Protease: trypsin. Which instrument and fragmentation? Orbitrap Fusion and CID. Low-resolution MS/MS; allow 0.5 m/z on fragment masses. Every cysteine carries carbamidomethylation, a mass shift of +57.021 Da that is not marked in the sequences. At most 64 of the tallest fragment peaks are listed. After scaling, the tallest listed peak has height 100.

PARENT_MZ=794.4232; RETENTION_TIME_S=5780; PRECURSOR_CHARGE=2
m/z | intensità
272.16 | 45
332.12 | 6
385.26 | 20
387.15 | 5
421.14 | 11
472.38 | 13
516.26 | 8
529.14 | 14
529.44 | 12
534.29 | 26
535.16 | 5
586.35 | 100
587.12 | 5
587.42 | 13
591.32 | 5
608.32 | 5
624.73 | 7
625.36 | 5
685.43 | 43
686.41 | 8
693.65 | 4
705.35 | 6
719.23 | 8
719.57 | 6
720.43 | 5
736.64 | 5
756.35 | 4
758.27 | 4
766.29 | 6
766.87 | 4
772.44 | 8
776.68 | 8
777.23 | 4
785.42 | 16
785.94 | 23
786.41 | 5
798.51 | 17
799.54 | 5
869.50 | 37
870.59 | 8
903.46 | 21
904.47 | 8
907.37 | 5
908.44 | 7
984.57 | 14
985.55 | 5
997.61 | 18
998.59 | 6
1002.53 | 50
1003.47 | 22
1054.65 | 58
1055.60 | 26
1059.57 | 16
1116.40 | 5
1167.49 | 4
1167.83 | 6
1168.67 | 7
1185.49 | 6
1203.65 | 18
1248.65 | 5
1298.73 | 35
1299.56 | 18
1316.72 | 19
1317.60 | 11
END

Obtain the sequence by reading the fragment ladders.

Precursor at m/z 794.4232 and 2+, hence neutral mass 1586.832 Da.

y series read C-terminus first; origin at water plus a proton (19.018):
y2 272.16: +253.14 = tentatively P + R, order unknown
y3 385.26: +113.10 = L/I
y4 472.38: +87.12 = S
y5 529.44: +57.06 = G
y6 586.35: +56.91 = G
y7 685.43: +99.08 = V
y8 798.51: +113.08 = L/I
y9 869.50: +70.99 = A
y10 997.61: +128.11 = K/Q
y11 1054.65: +57.04 = G
y12 1167.83: +113.18 = L/I
Mass difference, last y ion to MH+: 420.01 = a stretch that the mass alone does not identify

b-ion series, N-terminus onward, starting at 1.007 (a proton):
b(n) 421.14: +420.13 = a stretch that the mass alone does not identify
b(n) 534.29: +113.15 = L/I
b(n) 591.32: +57.03 = G
b(n) 719.23: +127.91 = K/Q
b(n) 903.46: +184.23 = tentatively A + L/I, or P + S, order unknown
b(n) 1002.53: +99.07 = V
b(n) 1059.57: +57.04 = G
b(n) 1203.65: +144.08 = tentatively G + S, order unknown
b(n) 1316.72: +113.07 = L/I
Delta mass, final b ion to full peptide (MH+ minus water): 253.11 = tentatively P + R, order unknown

These singly charged ions give only part of the sequence: <420.13>LG(K/Q)ALVGGSL<253.14>. Read L as L or I.

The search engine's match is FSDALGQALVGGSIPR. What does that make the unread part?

- FSDA: calculated 420.164, observed 420.13
- PR: calculated 253.154, observed 253.14
Peptide mass: 1586.842 Da (calculated).

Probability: 99%
Identified fragments:
| m/z | ion |
|---|---|
| 272.16 | y2 |
| 332.12 | b3-18 |
| 385.26 | y3 |
| 421.14 | b4 |
| 472.38 | y4 |
| 516.26 | b5-18 |
| 529.44 | y5 |
| 534.29 | b5 |
| 535.16 | b5 13C |
| 586.35 | y6 |
| 591.32 | b6 |
| 685.43 | y7 |
| 686.41 | y7 13C |
| 719.23 | b7 |
| 772.44 | b8-18 |
| 785.42 | p-18(2+) |
| 798.51 | y8 |
| 799.54 | y8 13C |
| 869.50 | y9 |
| 870.59 | y9 13C |
| 903.46 | b9 |
| 904.47 | b9 13C |
| 984.57 | b10-18 |
| 997.61 | y10 |
| 998.59 | y10 13C |
| 1002.53 | b10 |
| 1003.47 | b10 13C |
| 1054.65 | y11 |
| 1055.60 | y11 13C |
| 1059.57 | b11 |
| 1167.83 | y12 |
| 1203.65 | b13 |
| 1298.73 | b14-18 |
| 1299.56 | b14-18 13C |
| 1316.72 | b14 |
| 1317.60 | b14 13C |